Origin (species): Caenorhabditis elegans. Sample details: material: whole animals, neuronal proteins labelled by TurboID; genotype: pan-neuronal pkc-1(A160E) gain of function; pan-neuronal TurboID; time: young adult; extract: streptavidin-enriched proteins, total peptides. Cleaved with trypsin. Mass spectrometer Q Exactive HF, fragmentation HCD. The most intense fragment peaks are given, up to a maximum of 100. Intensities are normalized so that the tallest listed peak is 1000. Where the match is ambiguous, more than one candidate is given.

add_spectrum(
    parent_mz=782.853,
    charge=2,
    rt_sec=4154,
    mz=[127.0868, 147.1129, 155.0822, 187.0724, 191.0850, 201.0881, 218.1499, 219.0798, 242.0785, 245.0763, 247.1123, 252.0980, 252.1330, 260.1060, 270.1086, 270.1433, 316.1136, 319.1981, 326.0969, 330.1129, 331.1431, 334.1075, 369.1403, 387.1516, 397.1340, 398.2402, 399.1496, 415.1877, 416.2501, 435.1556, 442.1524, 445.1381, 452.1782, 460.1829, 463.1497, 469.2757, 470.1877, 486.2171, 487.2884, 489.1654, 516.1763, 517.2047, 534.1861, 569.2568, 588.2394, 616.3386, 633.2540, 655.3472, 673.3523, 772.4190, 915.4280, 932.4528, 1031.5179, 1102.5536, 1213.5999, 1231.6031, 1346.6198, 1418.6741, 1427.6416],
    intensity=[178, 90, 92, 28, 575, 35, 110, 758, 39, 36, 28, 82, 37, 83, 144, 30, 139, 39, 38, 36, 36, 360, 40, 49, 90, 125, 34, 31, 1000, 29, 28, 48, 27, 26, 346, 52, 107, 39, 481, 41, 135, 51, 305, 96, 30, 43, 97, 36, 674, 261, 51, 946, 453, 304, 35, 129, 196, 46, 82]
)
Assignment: M(ox)ADEAVC(cam)VGEAPTAK
Certainty: 99%
Chemical formula: C63H105N17O25S2
Share of listed intensity explained: 90%
Backbone bonds with an ion: 12 of 14
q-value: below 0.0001
Species: Caenorhabditis elegans
Identified fragments: 147.11 [y1]; 218.15 [y2]; 319.20 [y3]; 416.25 [y4]; 487.29 [y5]; 673.35 [y7]; 772.42 [y8]; 932.45 [y9]; 1031.52 [y10]; 1102.55 [y11]; 1231.60 [y12]; 1346.62 [y13]; 219.08 [b2]; 334.11 [b3]; 463.15 [b4]; 534.19 [b5]; 633.25 [b6]; 398.24 [y4-H2O]; 469.28 [y5-H2O]; 655.35 [y7-H2O]; 915.43 [y9-NH3]; 1213.60 [y12-H2O]; 155.08 [b2-CH4SO]; 270.11 [b3-CH4SO]; 399.15 [b4-CH4SO]; 445.14 [b4-H2O]; 470.19 [b5-CH4SO]; 516.18 [b5-H2O]; 569.26 [b6-CH4SO]; 191.09 [a2]; 435.16 [a4]; 187.07 [internal-AD]; 201.09 [internal-EA]; 245.08 [internal-DE]; 252.13 [internal-APT-H2O]; 260.11 [internal-VC(cam)]; 270.14 [internal-APT]; 316.11 [internal-ADE]; 331.14 [internal-AVC(cam)]; 387.15 [internal-ADEA]; 460.18 [internal-EAVC(cam)]